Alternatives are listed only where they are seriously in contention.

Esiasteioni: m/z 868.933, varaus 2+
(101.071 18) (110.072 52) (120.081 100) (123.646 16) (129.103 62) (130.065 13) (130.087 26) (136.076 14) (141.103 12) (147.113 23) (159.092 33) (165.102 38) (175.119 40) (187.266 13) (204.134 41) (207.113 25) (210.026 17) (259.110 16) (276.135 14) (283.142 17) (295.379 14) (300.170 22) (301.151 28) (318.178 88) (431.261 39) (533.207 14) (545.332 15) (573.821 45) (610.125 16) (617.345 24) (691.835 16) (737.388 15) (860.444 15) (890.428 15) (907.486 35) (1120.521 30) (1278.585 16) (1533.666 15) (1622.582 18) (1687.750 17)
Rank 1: FQGGHNAGHTLWINGK [high]
PTMs: none; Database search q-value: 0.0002; Protein match: Adenylosuccinate synthetase (purA, Q7WHP1); Location: 38-53; Precursor neutral mass: 1735.851 Da
Labelled peaks:
Imm-Q: 101.07
Imm-H: 110.07
Imm-F: 120.08
y1-H2O: 129.10
y1-NH3: 130.09
y1: 147.11
Imm-W: 159.09
y2: 204.13
b2-NH3: 259.11
b2: 276.14
y3-H2O: 300.17
y3-NH3: 301.15
y3: 318.18
y4: 431.26
y5: 617.35
b11: 1120.52

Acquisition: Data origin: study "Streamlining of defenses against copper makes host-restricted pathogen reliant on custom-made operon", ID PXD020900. This one is from Bordetella bronchiseptica. Experimental condition: material: cells; medium: Stainer-Scholte medium. Cleaved with trypsin. The peptides were measured on Q Exactive.